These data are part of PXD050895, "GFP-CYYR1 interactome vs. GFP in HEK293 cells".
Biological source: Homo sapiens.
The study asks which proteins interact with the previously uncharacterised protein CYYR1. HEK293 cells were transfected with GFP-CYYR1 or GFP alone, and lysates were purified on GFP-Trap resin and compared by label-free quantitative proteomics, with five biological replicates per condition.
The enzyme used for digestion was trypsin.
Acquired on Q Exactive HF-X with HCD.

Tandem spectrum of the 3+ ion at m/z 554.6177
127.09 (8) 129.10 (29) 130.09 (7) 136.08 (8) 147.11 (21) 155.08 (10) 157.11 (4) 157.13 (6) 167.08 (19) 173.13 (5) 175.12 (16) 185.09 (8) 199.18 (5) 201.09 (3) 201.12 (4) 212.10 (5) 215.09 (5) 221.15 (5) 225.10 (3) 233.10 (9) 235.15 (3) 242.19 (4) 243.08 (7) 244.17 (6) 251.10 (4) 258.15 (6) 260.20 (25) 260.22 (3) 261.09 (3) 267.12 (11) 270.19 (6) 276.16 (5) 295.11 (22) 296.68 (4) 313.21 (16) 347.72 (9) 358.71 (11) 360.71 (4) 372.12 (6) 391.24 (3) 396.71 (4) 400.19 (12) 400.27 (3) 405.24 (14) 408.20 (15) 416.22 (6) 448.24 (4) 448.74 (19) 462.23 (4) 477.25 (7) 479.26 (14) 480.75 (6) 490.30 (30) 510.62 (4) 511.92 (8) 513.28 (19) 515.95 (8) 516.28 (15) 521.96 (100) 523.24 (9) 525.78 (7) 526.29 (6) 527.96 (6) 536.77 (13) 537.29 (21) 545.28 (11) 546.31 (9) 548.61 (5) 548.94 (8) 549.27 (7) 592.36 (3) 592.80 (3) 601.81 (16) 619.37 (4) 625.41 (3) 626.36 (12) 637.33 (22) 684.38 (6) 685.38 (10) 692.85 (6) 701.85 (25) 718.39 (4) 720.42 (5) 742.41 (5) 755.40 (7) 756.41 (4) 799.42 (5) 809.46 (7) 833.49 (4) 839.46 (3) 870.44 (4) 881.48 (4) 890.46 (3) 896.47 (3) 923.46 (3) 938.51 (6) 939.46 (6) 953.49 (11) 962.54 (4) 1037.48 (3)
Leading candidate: KLDCIQNLESEIEK [0.90]
PTMs: none | Formula: C70H120N18O26S | Theoretical neutral mass: 1660.8342 Da | Precursor mass error: -1.8 ppm | Backbone bonds with an ion: 6 of 13 | Taxon: Homo sapiens | Neutral mass: 1660.831 Da | Stretches of unproven order: D3-C4, Q6-I12
Peaks accounted for:
m/z 129.10: y1-H2O
m/z 147.11: y1
m/z 601.81: y10^2
m/z 545.28: y9^2
m/z 511.92: y13^3
m/z 548.94: precursor-NH3^3
m/z 130.09: y1-NH3
m/z 258.15: y2-H2O
m/z 548.61: precursor-H2O^3
m/z 276.16: y2
m/z 242.19: b2
Probable second peptide in the scan: RLPPQQIEK, charge 2, m/z 554.83; its peaks: b2 270.19, b5 592.36, b6 720.42, y6 742.41, b8 962.54